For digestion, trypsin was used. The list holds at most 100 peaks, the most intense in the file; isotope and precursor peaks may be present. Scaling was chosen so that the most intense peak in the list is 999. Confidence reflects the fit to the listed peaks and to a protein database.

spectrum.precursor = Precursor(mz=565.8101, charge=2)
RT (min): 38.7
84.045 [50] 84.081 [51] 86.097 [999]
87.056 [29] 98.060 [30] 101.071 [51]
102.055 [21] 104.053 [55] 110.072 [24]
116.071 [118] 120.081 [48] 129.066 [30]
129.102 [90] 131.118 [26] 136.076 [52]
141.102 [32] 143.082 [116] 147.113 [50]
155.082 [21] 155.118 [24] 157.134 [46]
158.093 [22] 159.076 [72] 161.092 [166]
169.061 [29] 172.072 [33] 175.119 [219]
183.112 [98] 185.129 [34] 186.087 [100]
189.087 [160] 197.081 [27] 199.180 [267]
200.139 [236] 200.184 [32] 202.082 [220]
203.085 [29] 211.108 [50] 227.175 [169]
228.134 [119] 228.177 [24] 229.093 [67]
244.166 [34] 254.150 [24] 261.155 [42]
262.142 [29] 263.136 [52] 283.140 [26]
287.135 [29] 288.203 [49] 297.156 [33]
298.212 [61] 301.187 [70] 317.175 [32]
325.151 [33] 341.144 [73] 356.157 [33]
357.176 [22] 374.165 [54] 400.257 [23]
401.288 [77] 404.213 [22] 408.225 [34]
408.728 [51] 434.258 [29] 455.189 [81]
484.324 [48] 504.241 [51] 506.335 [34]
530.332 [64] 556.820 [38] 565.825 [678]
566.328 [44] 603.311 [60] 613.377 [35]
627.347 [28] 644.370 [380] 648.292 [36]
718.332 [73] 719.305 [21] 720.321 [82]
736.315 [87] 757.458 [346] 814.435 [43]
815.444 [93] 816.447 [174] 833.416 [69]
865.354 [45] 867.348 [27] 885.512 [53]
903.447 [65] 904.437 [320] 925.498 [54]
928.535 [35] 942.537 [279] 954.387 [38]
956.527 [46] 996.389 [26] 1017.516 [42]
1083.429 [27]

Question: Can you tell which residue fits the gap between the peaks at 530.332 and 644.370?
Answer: The spacing comes out at 114.038. That corresponds to asparagine (N), residue mass 114.043.

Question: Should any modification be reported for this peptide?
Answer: No, none.

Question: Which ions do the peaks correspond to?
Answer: 84.045 immonium E-H2O; 86.097 immonium L/I; 87.056 immonium N; 101.071 immonium Q; 102.055 immonium E; 158.093 y1-NH3; 161.092 a2; 175.119 y1; 189.087 b2; 287.135 TGQ internal; 288.203 y2; 356.157 b4-H2O; 357.176 INE internal; 374.165 b4; 401.288 y3; 434.258 y7-H2O++; 530.332 y4; 627.347 y5-NH3; 644.370 y5; 757.458 y6; 885.512 y7; 942.537 y8

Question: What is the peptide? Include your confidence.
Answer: {"STGQINELLR": 0.99}

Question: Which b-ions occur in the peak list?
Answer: b2 and b4.